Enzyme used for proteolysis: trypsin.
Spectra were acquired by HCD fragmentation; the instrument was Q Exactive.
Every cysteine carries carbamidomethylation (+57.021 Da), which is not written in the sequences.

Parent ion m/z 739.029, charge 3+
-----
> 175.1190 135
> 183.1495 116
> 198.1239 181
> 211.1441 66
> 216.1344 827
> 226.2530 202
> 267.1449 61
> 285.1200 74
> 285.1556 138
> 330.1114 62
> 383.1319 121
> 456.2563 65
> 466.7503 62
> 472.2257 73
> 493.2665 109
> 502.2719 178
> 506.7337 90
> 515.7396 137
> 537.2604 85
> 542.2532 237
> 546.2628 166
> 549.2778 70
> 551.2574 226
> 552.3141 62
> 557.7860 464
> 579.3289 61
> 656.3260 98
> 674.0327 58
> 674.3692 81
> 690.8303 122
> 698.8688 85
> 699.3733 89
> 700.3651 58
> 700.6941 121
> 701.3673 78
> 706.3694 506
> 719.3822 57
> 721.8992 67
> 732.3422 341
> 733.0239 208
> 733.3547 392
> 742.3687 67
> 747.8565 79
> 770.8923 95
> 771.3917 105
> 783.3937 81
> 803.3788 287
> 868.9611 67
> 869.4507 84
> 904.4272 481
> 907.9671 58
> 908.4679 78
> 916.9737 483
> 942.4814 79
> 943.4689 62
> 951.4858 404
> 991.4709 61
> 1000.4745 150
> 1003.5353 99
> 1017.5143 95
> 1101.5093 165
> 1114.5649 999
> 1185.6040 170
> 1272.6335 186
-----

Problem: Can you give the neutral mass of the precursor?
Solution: (m/z − 1.00728) × 3 = 2214.065 Da.

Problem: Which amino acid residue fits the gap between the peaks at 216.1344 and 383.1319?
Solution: Here the gap is 166.9975, a match for serine (S) with phosphorylation with its residue mass of 166.9984.

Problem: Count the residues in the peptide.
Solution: 20 amino acid residues.

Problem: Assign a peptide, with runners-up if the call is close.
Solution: SKS(+79.97)PGLVGHSAPLTAWNQER
Assignment confidence: high, 99%

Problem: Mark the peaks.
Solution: 175.1190 [y1] | 546.2628 [y4] | 732.3422 [y5] | 803.3788 [y6] | 904.4272 [y7] | 1017.5143 [y8] | 1114.5649 [y9] | 557.7860 [y9++] | 1185.6040 [y10] | 1272.6335 [y11] | 783.3937 [y14++] | 916.9737 [y17++] | 1000.4745 [y18++] | 216.1344 [b2] | 383.1319 [b3] | 472.2257 [b9++] | 515.7396 [b10++] | 1101.5093 [b11] | 551.2574 [b11++] | 656.3260 [b13++] | 742.3687 [b15++] | 549.2778 [y9-NH3++] | 907.9671 [y17-H2O++] | 908.4679 [y17-NH3++] | 951.4858 [y18-H3PO4++] | 991.4709 [y18-H2O++] | 198.1239 [b2-H2O] | 285.1556 [b3-H3PO4] | 552.3141 [b6-H3PO4] | 466.7503 [b10-H3PO4++] | 506.7337 [b10-H2O++] | 1003.5353 [b11-H3PO4] | 502.2719 [b11-H3PO4++] | 542.2532 [b11-H2O++] | 706.3694 [precursor-H3PO4+++] | 733.0239 [precursor-H2O+++] | 733.3547 [precursor-NH3+++] | 183.1495 [internal-PL-CO] | 211.1441 [internal-PL]

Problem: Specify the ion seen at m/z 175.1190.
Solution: The peak at m/z 175.1190 is assigned to y1, which represents the last residue (R), charge 1+.

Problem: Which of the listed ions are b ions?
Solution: b2, b3, b9, b10, b11, b13 and b15.

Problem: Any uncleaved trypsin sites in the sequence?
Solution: Uncut after K2; total 1.

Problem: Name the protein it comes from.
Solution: Hydroxyproline-rich glycoprotein family protein (At5g41100, A0A178UME8), residues 474 to 493; it is shared, with other genes numbering 2.